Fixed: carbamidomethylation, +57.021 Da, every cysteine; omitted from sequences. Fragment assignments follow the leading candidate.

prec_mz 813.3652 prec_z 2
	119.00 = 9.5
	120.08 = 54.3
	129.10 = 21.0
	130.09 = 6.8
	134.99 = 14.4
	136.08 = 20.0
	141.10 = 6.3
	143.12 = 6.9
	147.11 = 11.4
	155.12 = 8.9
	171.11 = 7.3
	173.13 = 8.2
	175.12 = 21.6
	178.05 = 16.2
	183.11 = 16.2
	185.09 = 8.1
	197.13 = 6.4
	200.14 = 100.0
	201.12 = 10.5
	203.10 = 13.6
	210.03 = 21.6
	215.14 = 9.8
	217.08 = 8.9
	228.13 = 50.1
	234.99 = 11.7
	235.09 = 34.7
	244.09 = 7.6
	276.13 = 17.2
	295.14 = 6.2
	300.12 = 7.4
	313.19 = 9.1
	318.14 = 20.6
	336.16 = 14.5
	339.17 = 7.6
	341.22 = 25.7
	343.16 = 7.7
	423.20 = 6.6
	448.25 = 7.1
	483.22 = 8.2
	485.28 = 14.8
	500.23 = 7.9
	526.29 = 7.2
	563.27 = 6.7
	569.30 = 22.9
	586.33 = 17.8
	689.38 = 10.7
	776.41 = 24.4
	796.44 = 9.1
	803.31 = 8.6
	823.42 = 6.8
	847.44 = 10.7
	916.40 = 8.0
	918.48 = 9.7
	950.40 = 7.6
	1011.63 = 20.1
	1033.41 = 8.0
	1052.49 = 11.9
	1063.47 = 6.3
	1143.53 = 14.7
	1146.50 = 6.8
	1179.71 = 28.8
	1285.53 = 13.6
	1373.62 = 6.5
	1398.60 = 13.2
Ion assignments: 120.08 -> immonium F; 200.14 -> a2; 217.08 -> y2-H2O; 228.13 -> b2; 235.09 -> y2; 341.22 -> b3; 500.23 -> internal-TNFH; 1143.53 -> b10; 1285.53 -> y11; 1373.62 -> b12-H2O; 1398.60 -> y12
Possible peptides:
#1 NLLTNFHGMDFTTD | low

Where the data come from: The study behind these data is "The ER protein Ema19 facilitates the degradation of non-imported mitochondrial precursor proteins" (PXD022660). The study covers Chlamydomonas reinhardtii and Saccharomyces cerevisiae. The peptides come from proteins digested with trypsin. The experiment used Q Exactive HF as its mass spectrometer. Peaks come from MaxQuant's processed lists, in which most multiply charged fragments are given as 1+.